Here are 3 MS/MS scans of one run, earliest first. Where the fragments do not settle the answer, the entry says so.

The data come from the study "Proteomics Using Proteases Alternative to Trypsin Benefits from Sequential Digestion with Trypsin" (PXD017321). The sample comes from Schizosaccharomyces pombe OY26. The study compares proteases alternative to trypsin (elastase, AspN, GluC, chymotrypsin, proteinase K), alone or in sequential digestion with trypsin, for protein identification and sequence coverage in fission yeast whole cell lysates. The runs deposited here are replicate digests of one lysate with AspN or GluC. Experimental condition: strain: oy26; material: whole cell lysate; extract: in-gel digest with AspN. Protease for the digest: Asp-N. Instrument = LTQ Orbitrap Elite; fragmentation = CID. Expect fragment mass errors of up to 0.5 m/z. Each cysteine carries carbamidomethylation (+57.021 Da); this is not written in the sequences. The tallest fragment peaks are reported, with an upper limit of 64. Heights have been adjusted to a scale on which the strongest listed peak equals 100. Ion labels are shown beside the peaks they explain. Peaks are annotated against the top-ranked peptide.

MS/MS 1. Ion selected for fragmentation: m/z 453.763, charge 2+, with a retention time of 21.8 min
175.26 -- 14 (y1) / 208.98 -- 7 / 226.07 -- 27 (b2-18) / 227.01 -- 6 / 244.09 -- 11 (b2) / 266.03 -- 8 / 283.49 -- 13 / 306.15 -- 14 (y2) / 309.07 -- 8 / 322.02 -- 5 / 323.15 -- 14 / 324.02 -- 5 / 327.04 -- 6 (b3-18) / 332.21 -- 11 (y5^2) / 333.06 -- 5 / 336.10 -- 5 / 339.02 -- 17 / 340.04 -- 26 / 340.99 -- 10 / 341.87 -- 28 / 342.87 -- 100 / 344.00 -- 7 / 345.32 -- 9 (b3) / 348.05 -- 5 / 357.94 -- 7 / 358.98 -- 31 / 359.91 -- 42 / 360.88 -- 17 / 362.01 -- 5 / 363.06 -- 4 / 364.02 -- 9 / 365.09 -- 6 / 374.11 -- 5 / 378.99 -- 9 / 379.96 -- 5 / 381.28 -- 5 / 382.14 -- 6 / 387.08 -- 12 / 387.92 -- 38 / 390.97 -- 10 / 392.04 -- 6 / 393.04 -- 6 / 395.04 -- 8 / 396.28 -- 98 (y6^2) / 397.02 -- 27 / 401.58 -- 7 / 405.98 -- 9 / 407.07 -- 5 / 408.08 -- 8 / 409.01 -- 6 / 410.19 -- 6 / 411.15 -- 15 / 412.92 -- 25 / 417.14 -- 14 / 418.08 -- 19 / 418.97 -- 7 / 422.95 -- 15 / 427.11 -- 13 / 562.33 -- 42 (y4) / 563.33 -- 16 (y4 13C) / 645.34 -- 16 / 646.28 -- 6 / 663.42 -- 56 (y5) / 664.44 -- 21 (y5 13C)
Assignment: DKTKKMR
Confidence: 90%
PTMs: none
Elemental formula: C37H71N13O11S
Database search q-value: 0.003

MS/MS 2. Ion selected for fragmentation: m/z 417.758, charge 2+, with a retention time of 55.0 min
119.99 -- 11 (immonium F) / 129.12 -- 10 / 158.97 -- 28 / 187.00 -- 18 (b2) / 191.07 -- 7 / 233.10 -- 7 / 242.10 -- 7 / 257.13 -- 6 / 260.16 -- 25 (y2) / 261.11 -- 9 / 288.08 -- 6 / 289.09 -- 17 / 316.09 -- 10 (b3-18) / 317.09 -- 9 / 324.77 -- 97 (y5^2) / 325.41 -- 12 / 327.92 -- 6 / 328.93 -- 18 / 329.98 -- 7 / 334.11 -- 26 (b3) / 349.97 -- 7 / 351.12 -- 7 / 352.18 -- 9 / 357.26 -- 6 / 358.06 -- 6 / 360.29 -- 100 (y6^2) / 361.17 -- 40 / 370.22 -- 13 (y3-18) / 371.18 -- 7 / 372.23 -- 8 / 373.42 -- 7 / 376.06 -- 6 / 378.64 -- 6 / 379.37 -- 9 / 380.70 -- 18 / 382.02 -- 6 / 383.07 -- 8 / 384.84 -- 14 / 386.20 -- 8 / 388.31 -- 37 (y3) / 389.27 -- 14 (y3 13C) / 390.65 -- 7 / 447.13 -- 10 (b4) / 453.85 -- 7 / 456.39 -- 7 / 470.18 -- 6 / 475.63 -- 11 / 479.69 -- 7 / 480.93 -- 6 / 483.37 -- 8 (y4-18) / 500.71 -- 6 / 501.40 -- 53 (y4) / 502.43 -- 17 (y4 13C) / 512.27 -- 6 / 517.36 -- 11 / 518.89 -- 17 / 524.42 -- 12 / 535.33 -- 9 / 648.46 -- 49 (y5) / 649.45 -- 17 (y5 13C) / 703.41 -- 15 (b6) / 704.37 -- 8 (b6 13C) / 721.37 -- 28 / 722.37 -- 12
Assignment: DAFIKKL
Confidence: 98%
PTMs: none
Elemental formula: C40H67N9O10
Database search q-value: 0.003

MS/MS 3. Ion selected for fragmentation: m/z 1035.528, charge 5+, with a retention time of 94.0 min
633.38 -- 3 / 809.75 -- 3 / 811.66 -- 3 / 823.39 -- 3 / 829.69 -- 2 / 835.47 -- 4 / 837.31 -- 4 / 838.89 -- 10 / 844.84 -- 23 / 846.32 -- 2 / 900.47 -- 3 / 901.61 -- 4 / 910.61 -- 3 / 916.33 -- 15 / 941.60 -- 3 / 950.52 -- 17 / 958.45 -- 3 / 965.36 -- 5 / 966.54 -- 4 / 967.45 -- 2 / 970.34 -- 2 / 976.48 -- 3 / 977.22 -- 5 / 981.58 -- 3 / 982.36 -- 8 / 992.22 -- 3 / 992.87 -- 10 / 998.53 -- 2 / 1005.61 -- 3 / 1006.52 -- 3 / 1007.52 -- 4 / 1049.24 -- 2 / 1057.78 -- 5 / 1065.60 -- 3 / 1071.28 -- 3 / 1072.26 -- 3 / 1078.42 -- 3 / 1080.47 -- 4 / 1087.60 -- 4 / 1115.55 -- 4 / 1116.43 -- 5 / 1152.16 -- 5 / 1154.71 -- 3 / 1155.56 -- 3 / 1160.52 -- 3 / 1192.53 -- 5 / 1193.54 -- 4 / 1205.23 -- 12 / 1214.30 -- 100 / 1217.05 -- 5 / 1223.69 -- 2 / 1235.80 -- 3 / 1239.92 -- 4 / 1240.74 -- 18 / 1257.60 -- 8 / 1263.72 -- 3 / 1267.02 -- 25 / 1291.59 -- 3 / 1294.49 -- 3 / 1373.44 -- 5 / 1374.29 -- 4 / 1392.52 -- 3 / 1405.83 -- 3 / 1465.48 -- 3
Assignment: no peptide assigned